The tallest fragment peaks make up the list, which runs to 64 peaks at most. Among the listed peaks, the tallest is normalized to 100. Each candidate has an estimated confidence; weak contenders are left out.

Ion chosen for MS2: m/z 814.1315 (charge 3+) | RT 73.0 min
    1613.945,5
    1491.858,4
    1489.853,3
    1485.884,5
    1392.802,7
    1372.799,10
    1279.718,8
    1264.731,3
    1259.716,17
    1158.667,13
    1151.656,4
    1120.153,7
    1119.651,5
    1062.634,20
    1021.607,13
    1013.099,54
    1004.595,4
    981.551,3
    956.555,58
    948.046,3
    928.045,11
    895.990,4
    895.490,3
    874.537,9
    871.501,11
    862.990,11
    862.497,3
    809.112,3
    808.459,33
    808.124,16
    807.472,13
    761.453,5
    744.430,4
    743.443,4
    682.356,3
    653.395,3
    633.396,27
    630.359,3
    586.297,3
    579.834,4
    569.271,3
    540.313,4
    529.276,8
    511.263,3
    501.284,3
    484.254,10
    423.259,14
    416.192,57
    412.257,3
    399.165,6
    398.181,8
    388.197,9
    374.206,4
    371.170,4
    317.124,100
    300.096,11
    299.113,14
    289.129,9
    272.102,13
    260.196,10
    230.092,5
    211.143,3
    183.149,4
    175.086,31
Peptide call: W[Oxidation]NVLGLQGALLTHFLQPIYLK (confidence 90%)
Mods: oxidation on W1
Elemental formula: C118H182N28O28
Mass error: +2.0 ppm
Share of listed intensity explained: 90%
Cleavages seen: 17 of 20
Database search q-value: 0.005
Protein match: Double-stranded RNA-specific adenosine deaminase (ADAR, P55265)
Residues the ladder does not order: G8-A9, P17-I18, L20-K21
Peak identities: {"260.196": "y2", "423.259": "y3", "633.396": "y5", "761.453": "y6", "874.537": "y7", "1021.607": "y8", "1158.667": "y9", "579.834": "y9++", "1259.716": "y10", "630.359": "y10++", "1372.799": "y11", "1485.884": "y12", "743.443": "y12++", "1613.945": "y14", "807.472": "y14++", "871.501": "y15++", "928.045": "y16++", "956.555": "y17++", "1013.099": "y18++", "1062.634": "y19++", "1119.651": "y20++", "317.124": "b2", "416.192": "b3", "529.276": "b4", "586.297": "b5", "744.430": "y6-NH3", "862.497": "y15-H2O++", "862.990": "y15-NH3++", "948.046": "y17-NH3++", "299.113": "b2-H2O", "300.096": "b2-NH3", "398.181": "b3-H2O", "399.165": "b3-NH3", "511.263": "b4-H2O", "569.271": "b5-NH3", "682.356": "b6-NH3", "895.490": "b16-H2O++", "895.990": "b16-NH3++", "175.086": "a1", "289.129": "a2", "388.197": "a3", "501.284": "a4", "808.124": "p-H2O+++", "808.459": "p-NH3+++", "183.149": "PI-CO internal", "211.143": "PI internal", "374.206": "PIY internal", "412.257": "LGLQ internal", "1120.153": "y20++ 13C"}

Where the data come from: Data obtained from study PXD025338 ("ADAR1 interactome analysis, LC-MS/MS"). Sample from Homo sapiens. The sample: strain: HEK-293T; material: cells. Protein digestion was performed with trypsin. The peptide ions were fragmented by HCD; the mass spectrometer was Q Exactive.